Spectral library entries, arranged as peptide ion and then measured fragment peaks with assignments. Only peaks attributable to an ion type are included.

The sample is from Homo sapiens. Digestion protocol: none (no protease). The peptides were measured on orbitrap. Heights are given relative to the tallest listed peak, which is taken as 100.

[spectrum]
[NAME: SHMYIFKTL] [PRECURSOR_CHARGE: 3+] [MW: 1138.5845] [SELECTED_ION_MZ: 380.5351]
84.081[26] [K-NH3 immonium]
86.097[100] [L/I immonium]
120.081[30] [F immonium]
132.102[36] [y1]
136.076[32] [Y immonium]
225.099[8] [b2]
276.170[6] [internal FK]
356.139[14] [b3]
508.312[5] [y4]
519.203[6] [b4]
ID confidence: confident